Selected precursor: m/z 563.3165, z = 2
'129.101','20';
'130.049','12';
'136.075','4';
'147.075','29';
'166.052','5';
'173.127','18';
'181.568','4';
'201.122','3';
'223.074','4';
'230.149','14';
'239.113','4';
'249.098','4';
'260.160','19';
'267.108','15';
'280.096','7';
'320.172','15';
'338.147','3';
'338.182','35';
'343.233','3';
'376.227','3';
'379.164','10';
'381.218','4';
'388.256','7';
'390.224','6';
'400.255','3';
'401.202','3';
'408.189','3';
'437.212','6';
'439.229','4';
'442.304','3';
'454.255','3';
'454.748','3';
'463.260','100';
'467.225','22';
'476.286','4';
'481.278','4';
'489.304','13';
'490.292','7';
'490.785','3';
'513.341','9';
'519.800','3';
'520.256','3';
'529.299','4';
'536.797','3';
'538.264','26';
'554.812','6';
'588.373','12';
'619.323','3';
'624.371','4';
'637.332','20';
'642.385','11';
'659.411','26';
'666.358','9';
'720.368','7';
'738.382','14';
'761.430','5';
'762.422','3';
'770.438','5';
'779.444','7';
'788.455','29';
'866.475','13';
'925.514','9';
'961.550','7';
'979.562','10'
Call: SIHEAVTKIQ - 99%
PTMs: none; Calculated mass: 1124.6190 Da; Cleavages seen: 9 of 9; Protein's organism: Homo sapiens; Residues the ladder does not order: none
Interpreted peaks:
mz,ion
147.08,y(1)+
260.16,y(2)+
388.26,y(3)+
489.30,y(4)+
588.37,y(5)+
659.41,y(6)+
788.46,y(7)+
925.51,y(8)+
463.26,y(8)++
519.80,y(9)++
201.12,b(2)+
338.18,b(3)+
467.23,b(4)+
538.26,b(5)+
637.33,b(6)+
738.38,b(7)+
866.48,b(8)+
979.56,b(9)+
130.05,y(1)-NH3+
642.39,y(6)-NH3+
770.44,y(7)-H2O+
454.26,y(8)-H2O++
454.75,y(8)-NH3++
320.17,b(3)-H2O+
520.26,b(5)-H2O+
619.32,b(6)-H2O+
720.37,b(7)-H2O+
961.55,b(9)-H2O+
481.28,b(9)-H2O++
173.13,a(2)+
439.23,a(4)+
554.81,p-NH3++
230.15,internal TK
239.11,internal HE-CO
249.10,internal HE-H2O
267.11,internal HE
338.15,internal HEA
343.23,internal TKI
400.26,internal AVTK
401.20,internal EAVT
437.21,internal HEAV
442.30,internal VTKI

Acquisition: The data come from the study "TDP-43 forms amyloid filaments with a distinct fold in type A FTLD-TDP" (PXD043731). Species of origin: Homo sapiens. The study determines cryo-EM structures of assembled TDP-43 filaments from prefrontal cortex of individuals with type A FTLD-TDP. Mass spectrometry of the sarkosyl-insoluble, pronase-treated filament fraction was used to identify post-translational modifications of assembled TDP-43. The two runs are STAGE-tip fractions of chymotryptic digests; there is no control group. Protease used: chymotrypsin. Which instrument and fragmentation? Orbitrap Eclipse and HCD.